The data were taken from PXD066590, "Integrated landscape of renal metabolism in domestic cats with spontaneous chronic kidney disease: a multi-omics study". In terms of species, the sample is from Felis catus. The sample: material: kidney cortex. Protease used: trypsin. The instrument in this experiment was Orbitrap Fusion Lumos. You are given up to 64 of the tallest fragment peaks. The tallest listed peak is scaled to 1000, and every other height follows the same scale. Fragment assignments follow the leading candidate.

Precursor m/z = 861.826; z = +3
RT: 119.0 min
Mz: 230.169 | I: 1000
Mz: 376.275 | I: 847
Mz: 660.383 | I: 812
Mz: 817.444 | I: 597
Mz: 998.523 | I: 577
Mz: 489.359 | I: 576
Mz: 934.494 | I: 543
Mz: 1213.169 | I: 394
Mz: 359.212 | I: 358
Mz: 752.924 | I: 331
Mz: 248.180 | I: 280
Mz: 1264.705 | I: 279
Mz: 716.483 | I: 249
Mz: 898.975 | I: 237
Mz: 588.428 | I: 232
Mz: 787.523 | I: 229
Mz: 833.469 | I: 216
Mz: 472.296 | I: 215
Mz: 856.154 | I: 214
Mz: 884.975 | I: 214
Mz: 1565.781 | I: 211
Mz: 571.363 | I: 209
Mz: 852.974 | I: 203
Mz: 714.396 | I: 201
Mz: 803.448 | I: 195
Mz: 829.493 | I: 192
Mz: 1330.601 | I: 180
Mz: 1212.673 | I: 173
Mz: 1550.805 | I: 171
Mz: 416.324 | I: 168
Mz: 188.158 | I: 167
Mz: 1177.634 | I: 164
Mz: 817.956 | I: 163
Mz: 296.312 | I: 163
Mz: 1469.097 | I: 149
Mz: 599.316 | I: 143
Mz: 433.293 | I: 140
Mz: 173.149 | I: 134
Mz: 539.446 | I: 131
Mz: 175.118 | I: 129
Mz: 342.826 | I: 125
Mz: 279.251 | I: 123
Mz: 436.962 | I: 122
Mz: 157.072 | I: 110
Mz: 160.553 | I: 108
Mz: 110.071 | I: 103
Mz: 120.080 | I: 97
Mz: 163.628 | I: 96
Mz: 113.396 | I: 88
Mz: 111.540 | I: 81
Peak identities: y1+ = 376.275; y2+ = 489.359; y3+ = 588.428; y4+ = 716.483; y5+ = 787.523; y9+ = 1264.705; b1+ = 359.212; b2+ = 472.296; b3+ = 571.363; b7++ = 660.383; b9++ = 752.924; b10++ = 817.444; b11++ = 898.975; b12++ = 934.494; b13++ = 998.523; parent-NH3+++ = 856.154; immonium F = 120.080; cleaved tag = 230.169
Shortlist:
- [+229.1629]-ELVFK[+229.1629]EDGQEYAQVIK[+229.1629] (99%)
Modifications: a TMT 6/10/11-plex tag on the N-terminus, a TMT 6/10/11-plex tag on K5 and a TMT 6/10/11-plex tag on K16 | Molecular formula: C110[13C]12H194N23[15N]3O34 | Monoisotopic mass: 2582.4564 Da | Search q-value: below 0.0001 | From protein: Eukaryotic translation initiation factor 4C (EIF1AY, A0ABI7VX83)